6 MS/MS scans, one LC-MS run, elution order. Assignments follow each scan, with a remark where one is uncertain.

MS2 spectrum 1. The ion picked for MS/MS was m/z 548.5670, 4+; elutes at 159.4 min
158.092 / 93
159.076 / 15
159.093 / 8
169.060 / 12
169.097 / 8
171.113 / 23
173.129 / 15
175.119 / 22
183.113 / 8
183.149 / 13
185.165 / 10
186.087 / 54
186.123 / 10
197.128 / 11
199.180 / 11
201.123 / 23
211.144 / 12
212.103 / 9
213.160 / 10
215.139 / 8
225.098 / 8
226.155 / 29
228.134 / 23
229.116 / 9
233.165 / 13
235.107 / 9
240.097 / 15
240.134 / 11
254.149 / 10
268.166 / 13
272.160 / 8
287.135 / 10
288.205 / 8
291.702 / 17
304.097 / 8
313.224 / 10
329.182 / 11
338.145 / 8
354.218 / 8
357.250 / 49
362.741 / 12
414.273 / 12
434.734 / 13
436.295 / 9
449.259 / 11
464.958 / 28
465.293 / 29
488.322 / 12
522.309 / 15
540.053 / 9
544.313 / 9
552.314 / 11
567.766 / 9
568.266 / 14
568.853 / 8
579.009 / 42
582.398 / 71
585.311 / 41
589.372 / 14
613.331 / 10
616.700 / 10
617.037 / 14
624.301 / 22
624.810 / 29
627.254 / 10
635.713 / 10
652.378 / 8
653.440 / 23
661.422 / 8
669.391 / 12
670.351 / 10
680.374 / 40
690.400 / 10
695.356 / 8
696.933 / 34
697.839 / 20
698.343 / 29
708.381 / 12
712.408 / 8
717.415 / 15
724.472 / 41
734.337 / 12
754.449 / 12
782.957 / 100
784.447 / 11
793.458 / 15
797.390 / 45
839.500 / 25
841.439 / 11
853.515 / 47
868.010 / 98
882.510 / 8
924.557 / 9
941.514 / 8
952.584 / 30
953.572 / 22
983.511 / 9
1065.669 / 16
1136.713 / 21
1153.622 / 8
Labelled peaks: 357.250 y3 +PIK, 582.398 y5 +PK, 291.702 y5^2, 653.440 y6 +A, 724.472 y7 +A, 362.741 y7^2, 853.515 y8 +E, 952.584 y9 +V, 1065.669 y10 +L, 1136.713 y11 +A, 568.853 y11^2, 661.422 y12^2 +K(+57.02), 696.933 y13^2 +A, 464.958 y13^3, 754.449 y14^2 +D, 782.957 y15^2 +G, 522.309 y15^3, 839.500 y16^2 +L, 868.010 y17^2 +G, 579.009 y17^3, 924.557 y18^2 +L, 616.700 y18^3, 635.713 y19^3 +G, 669.391 y20^3 +T, 186.087 b2 +NA, 287.135 b3 +T, 169.060 b2-NH3, 158.092 a2, 544.313 precursor-NH3^4, 159.076 TG internal, 169.097 AP internal, 171.113 GL internal, 183.149 PI-CO internal, 185.165 LV-CO internal, 211.144 PI internal, 213.160 LV internal, 226.155 PK internal, 228.134 GLG internal, 240.134 AAP internal, 254.149 TGL-H2O internal, 272.160 TGL internal, 329.182 TGLG internal, 436.295 PKPI internal, 465.293 y13^3 isotope, 617.037 y18^3 isotope
Peptide call: NATGLGLGDAK(+57.02)ALVEAAPKPIK (0.90)
Precursor mass error: +0.8 ppm
Intensity explained: 60%
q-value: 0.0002

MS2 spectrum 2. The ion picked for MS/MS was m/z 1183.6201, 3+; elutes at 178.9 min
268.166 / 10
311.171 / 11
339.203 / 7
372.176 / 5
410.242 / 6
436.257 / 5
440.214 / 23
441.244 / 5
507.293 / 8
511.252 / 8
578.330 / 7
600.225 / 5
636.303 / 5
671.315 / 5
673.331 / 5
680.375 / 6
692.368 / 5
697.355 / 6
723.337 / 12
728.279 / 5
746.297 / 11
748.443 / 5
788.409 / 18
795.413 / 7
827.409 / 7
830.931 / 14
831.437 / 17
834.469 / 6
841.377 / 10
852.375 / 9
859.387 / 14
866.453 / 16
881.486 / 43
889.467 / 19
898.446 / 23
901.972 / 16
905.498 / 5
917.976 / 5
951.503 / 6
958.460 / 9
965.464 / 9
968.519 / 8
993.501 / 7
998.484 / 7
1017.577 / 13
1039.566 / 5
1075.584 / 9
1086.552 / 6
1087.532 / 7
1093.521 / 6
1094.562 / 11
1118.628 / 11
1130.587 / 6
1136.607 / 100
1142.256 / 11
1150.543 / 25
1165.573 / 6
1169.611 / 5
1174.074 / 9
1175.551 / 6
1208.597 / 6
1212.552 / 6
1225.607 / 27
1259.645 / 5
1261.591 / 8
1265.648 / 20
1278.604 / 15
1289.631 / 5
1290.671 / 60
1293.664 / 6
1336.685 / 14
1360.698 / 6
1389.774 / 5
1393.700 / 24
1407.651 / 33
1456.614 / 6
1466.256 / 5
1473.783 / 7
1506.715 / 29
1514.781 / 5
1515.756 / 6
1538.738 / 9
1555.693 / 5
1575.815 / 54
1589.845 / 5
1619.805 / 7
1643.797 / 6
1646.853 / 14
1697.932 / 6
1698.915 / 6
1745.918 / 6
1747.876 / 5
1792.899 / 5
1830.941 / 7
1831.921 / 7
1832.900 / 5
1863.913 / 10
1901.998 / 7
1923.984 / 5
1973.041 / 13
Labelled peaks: 881.486 y9, 441.244 y9^2, 968.519 y10 +S, 1136.607 y12 +PA, 1265.648 y13 +E, 1336.685 y14 +A, 1575.815 y17 +PAA, 788.409 y17^2, 1646.853 y18 +A, 1745.918 y19 +V, 680.375 b7, 827.409 b8 +M(+15.99), 898.446 b9 +A, 1094.562 b11 +PV, 1225.607 b12 +M, 1393.700 b14 +PA, 1901.998 b20, 1973.041 b21 +A, 268.166 LPG internal, 311.171 APAA internal, 339.203 APVA internal, 410.242 PVAAA internal, 436.257 PAPVA internal, 440.214 PAAAE internal, 507.293 PAPVAA internal
Peptide call: NLPGQAVM(+15.99)APVMPAPVAAAVAPAAAEPASPPPAATATR at M+1 (0.90)
Intensity explained: 41%
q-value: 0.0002

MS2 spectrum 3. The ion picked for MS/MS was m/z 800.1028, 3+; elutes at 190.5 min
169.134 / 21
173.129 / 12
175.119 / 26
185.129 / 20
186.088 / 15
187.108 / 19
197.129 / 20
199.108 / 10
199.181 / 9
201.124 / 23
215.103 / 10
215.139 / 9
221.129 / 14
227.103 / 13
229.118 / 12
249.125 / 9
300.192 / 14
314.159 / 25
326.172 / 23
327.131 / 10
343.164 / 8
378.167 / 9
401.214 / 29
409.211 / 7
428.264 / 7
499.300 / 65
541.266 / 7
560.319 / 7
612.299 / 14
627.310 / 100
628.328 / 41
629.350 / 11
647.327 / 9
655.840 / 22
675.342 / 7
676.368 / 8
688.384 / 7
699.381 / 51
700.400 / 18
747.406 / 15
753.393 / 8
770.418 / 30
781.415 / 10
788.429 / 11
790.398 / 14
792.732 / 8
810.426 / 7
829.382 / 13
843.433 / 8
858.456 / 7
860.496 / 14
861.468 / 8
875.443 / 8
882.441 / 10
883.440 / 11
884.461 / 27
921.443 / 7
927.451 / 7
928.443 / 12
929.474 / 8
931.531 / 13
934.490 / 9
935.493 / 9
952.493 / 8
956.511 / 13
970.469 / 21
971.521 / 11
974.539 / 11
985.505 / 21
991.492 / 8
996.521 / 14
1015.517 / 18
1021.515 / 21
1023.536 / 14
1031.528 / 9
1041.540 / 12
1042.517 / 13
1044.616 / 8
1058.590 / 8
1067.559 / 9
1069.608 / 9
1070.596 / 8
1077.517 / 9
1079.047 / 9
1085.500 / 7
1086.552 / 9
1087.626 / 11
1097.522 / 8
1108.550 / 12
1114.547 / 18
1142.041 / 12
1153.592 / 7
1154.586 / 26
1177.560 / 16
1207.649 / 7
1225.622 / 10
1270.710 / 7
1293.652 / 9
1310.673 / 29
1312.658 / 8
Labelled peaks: 175.119 y1 +R, 499.300 y4 +PIN, 699.381 y6 +AE, 770.418 y7 +A, 884.461 y8 +N, 985.505 y9 +T, 1114.547 y10 +E, 1310.673 y12 +PV, 655.840 y12^2, 187.108 b2 +SV, 300.192 b3 +L, 974.539 b9, 1087.626 b10 +L, 753.393 y7-NH3, 1097.522 y10-NH3, 1293.652 y12-NH3, 647.327 y12-NH3^2, 843.433 b8-H2O, 1069.608 b10-H2O, 1070.596 b10-NH3, 326.172 PVE internal, 541.266 PVETN internal, 612.299 PVETNA internal
Peptide call: SVLAQQSFLLPVETNAAEPINR at M+1 (0.99)
Intensity explained: 30%
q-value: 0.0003

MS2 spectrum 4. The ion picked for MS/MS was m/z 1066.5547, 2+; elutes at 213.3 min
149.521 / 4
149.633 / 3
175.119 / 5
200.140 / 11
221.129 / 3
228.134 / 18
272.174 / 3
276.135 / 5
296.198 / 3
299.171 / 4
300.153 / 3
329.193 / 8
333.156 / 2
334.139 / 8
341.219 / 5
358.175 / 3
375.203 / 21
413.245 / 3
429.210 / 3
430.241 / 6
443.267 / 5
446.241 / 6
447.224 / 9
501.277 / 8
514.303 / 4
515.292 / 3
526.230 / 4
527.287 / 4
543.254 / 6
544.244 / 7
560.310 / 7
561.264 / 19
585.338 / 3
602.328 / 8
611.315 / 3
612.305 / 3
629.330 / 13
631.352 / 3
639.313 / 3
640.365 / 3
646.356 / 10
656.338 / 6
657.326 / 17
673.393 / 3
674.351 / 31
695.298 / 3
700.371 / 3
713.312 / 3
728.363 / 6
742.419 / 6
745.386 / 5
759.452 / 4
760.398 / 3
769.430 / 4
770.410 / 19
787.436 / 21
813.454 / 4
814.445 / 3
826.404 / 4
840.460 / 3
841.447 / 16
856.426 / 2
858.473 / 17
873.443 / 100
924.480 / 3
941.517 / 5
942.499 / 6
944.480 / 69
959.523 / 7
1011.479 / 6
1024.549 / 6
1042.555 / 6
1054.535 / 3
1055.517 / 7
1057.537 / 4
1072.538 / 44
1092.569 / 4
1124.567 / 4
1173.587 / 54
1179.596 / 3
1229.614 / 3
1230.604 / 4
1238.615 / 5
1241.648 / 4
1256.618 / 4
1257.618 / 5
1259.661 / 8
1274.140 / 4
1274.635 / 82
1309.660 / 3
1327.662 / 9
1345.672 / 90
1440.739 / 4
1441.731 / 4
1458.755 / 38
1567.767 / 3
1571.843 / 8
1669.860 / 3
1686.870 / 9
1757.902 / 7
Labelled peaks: 175.119 y1 +R, 272.174 y2 +P, 329.193 y3 +G, 430.241 y4 +T, 501.277 y5 +A, 602.328 y6 +T, 760.398 y8 +SA, 873.443 y9 +P(+15.99), 944.480 y10 +A, 1072.538 y11 +Q, 1173.587 y12 +T, 1274.635 y13 +T, 1345.672 y14 +A, 1458.755 y15 +L, 1571.843 y16 +L, 1686.870 y17 +D, 1757.902 y18 +A, 228.134 b2 +NL, 375.203 b3 +F, 446.241 b4 +A, 561.264 b5 +D, 674.351 b6 +L, 787.436 b7 +L, 858.473 b8 +A, 959.523 b9 +T, 1259.661 b12 +TQA, 1054.535 y11-H2O, 1055.517 y11-NH3, 1256.618 y13-H2O, 1257.618 y13-NH3, 1327.662 y14-H2O, 1440.739 y15-H2O, 358.175 b3-NH3, 429.210 b4-NH3, 543.254 b5-H2O, 544.244 b5-NH3, 656.338 b6-H2O, 657.326 b6-NH3, 769.430 b7-H2O, 770.410 b7-NH3, 840.460 b8-H2O, 841.447 b8-NH3, 941.517 b9-H2O, 942.499 b9-NH3, 1042.555 b10-H2O, 1241.648 b12-H2O, 1441.731 b14-H2O, 200.140 a2, 646.356 a6, 300.153 ADL internal, 334.139 FAD internal, 447.224 LFAD internal
Peptide call: NLFADLLATTQAP(+15.99)SATATGPR (0.90)
Precursor mass error: +1.8 ppm
Intensity explained: 82%
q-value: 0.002

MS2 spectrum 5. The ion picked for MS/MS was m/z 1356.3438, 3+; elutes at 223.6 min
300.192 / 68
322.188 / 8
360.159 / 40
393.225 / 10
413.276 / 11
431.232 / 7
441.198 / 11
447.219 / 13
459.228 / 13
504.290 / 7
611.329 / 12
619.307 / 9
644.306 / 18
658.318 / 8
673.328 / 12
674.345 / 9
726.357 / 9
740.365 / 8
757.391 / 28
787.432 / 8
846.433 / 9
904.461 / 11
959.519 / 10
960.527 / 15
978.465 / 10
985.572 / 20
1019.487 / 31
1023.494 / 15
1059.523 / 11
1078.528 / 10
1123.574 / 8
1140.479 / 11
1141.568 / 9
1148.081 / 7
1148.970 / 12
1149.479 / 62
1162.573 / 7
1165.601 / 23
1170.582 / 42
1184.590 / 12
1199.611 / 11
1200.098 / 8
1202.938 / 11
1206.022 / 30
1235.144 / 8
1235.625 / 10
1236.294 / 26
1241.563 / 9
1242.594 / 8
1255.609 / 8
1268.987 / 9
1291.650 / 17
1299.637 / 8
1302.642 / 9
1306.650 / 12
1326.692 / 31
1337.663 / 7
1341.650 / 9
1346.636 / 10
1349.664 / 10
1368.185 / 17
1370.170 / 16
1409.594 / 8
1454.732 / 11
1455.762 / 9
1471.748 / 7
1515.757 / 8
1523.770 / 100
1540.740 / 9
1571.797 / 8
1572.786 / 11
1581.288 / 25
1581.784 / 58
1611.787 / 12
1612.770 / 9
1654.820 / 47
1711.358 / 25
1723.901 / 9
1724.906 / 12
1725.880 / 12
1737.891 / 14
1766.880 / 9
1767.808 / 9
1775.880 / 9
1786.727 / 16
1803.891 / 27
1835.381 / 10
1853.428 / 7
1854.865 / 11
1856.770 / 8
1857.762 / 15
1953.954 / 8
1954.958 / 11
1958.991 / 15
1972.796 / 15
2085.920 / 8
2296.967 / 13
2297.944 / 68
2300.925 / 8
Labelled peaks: 674.345 y5, 787.432 y6 +I, 985.572 y8 +VV, 1326.692 y11 +PED, 1199.611 y20^2, 1299.637 y22^2 +EA, 1368.185 y23^2 +H, 1523.770 y26^2 +PTL, 1581.288 y27^2 +D, 1654.820 y28^2 +F, 1711.358 y29^2 +L, 1803.891 y31^2 +GQ, 1853.428 y32^2 +V, 1268.987 y33^3 +V, 360.159 b3 +MEV, 459.228 b4 +V, 644.306 b6 +GQ, 757.391 b7 +L, 904.461 b8 +F, 1019.487 b9 +D, 1766.880 b16, 1370.170 b24^2, 1540.740 b27^2 +PED, 1141.568 y19-NH3^2, 1572.786 y27-NH3^2, 1958.991 y34-NH3^2, 740.365 b7-NH3, 431.232 a4, 1349.664 precursor-H2O^3, 441.198 PEDV internal, 1581.784 y27^2 isotope
Peptide call: MEVVGQLFDPTLHEAVLREESTEQPEDVVIEELQR at M+2 (0.90)
Intensity explained: 41%
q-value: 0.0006

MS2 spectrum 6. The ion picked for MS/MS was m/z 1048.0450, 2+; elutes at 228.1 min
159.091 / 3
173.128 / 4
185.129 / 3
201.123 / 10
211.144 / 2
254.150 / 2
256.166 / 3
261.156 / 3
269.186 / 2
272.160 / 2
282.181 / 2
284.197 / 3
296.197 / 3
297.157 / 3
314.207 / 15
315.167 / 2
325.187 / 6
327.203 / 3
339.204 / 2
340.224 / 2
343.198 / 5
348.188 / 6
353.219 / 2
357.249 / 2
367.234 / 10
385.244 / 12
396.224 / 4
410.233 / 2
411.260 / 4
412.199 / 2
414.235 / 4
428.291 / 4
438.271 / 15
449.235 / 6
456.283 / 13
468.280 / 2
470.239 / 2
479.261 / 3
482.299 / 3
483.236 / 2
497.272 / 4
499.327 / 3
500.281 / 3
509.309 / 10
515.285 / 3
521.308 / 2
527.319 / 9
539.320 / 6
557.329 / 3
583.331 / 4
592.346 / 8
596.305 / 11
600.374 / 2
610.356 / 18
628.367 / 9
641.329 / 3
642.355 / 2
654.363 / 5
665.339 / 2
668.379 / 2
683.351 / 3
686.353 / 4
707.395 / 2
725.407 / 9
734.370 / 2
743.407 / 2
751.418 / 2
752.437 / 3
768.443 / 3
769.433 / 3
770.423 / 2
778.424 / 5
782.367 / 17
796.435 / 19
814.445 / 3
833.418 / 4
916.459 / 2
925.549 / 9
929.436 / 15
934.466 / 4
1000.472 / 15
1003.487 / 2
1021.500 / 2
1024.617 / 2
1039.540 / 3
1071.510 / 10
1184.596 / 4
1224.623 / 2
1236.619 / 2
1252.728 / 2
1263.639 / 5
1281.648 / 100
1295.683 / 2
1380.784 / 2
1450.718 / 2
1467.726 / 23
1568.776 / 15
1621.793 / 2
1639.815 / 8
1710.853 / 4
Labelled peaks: no ion series assigned
Peptide call: unassigned

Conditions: The study examines how naturally resistant marine Synechococcus cyanobacteria resist infection by specialist and generalist cyanophages, and whether resistance acts outside the cell (blocking entry) or inside it (arrest during infection). Proteomics was run on cyanobacterial cultures infected with cyanophages, plus an uninfected culture. The sample was digested using trypsin. The peptide ions were fragmented by HCD; the mass spectrometer was Q Exactive.